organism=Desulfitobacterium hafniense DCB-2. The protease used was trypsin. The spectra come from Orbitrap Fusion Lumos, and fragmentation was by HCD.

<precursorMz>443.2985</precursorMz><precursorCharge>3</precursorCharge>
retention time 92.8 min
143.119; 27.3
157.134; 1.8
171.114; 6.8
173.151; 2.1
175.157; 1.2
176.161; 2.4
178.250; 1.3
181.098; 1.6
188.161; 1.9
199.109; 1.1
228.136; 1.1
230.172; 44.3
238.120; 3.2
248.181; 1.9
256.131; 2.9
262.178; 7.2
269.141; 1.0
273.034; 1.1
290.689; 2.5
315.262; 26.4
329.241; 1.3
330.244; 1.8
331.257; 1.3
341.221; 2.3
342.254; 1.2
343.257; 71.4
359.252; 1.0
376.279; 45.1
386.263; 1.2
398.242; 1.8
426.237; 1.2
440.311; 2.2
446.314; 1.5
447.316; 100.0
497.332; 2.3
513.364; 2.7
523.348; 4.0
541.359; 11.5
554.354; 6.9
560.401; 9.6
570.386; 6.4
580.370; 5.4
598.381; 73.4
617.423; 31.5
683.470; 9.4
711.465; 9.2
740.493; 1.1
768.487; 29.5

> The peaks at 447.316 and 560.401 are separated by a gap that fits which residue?
Measured gap 113.085 versus residue mass 113.084: a match to leucine or isoleucine (L/I).

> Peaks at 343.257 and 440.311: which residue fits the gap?
The gap equals 97.054 and corresponds to proline (P), which has a residue mass of 97.053.

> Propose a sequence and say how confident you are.
* [TMT6plex]-IPTGIGLAK[TMT6plex] | high, 99%

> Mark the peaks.
mz,ion
143.119,internal GI-CO
171.114,internal GI
181.098,internal PT-H2O
199.109,internal PT
228.136,internal GIG
230.172,intact tag
238.120,internal PTG-H2O
256.131,internal PTG
315.262,a1
341.221,internal GIGL
343.257,b1
359.252,y1-NH3
376.279,y1
426.237,internal PTGIG
440.311,b2
447.316,y2
513.364,a3
523.348,b3-H2O
541.359,b3
560.401,y3
570.386,a4
580.370,b4-H2O
598.381,b4
617.423,y4
683.470,a5
711.465,b5
740.493,a6
768.487,b6

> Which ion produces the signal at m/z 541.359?
The ion observed at m/z 541.359 is b3. It represents the first 3 residues (IPT), charge 1+.